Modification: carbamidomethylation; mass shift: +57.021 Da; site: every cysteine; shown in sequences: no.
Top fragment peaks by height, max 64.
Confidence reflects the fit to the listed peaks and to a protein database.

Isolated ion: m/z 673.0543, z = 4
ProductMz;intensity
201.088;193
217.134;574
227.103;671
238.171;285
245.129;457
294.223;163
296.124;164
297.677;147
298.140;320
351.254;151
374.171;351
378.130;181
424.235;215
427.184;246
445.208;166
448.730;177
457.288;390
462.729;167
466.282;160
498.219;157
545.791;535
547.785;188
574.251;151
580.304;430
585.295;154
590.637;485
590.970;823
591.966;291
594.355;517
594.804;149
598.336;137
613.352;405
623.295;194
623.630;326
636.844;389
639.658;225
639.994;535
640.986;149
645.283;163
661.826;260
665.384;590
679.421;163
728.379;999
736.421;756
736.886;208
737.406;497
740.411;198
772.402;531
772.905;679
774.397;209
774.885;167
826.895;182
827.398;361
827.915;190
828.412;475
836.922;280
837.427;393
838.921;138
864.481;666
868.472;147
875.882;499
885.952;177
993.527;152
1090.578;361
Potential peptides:
- SDLR(+6)K(+4)S(ph)PVFSDEDS(ph)DLDFDISK(+4) [50%]
- S(ph)DLR(+6)K(+4)SPVFSDEDS(ph)DLDFDISK(+4) [10%]
- SDLR(+6)K(+4)S(ph)PVFS(ph)DEDSDLDFDISK(+4) [10%]
- SDLR(+6)K(+4)SPVFS(ph)DEDS(ph)DLDFDISK(+4) [5%]
Too few site-determining ions to place the modification firmly.
Interpreted peaks (top candidate): 728.379 y6, 875.882 b15-98^2+, 613.352 y5, 298.140 b3-18, 238.171 y2, 661.826 b11^2+, 679.421 b6-98, 466.282 y4, 351.254 y3

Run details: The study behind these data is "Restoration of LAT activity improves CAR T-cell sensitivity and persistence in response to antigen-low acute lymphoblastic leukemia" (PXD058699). The sample was sourced from Homo sapiens. Proteins were cut into peptides with trypsin. Fragmentation: HCD; instrument: Q Exactive HF-X.